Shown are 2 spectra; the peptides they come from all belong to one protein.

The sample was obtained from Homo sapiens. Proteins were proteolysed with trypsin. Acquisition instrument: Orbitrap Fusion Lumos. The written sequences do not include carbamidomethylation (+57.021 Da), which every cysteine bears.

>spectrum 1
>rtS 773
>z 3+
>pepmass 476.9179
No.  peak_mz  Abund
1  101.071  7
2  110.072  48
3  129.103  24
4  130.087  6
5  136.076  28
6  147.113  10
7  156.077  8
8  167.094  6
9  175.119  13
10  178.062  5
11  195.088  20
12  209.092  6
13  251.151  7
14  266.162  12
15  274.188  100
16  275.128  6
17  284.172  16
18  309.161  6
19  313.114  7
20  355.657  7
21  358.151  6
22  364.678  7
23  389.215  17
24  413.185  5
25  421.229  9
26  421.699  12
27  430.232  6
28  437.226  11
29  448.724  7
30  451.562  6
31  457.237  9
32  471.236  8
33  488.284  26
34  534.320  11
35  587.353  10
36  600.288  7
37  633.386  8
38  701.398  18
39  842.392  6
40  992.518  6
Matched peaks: immonium Q at 101.071; immonium H at 110.072; immonium Y at 136.076; internal GH-CO at 167.094; y1 at 175.119; internal GH at 195.088; y2 at 274.188; internal GHY at 358.151; b6++ at 364.678; y3 at 389.215; b7-NH3++ at 413.185; b7++ at 421.699; b4 at 437.226; b8++ at 471.236; y4 at 488.284; y5 at 587.353; b5 at 600.288; y6 at 701.398; b7 at 842.392; y8 at 992.518
What it could be:
1. NKGHYQNVVDVR: very strong, 99%

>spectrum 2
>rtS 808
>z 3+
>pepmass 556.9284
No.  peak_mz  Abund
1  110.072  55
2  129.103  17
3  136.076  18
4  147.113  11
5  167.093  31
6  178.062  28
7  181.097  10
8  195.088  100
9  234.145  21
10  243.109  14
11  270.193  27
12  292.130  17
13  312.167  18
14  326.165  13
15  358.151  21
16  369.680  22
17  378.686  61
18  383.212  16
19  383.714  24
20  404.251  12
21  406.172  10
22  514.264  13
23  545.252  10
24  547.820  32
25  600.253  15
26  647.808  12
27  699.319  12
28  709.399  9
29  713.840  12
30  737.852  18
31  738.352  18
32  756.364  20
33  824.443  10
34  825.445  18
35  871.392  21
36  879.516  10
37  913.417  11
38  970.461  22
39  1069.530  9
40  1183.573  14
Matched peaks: immonium H at 110.072; immonium Y at 136.076; a2 at 167.093; b2 at 195.088; y2 at 243.109; internal YQ at 292.130; b3 at 358.151; y6-H2O++ at 369.680; y6++ at 378.686; internal YQN at 406.172; internal VREE at 514.264; b5 at 600.253; y11-NH3++ at 647.808; b6 at 699.319; b12++ at 713.840; y12++ at 737.852; y6-H2O at 738.352; y6 at 756.364; y7 at 871.392; b8 at 913.417; y8 at 970.461; y9 at 1069.530; y10 at 1183.573
What it could be:
1. GHYQNVVDVREEHS: very strong, 99%

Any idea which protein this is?
Semenogelin-2 (SEMG2, Q02383).

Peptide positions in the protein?
NKGHYQNVVDVR (216-227), GHYQNVVDVREEHS (218-231).

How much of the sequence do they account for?
A total of 16 of 582 residues (3%).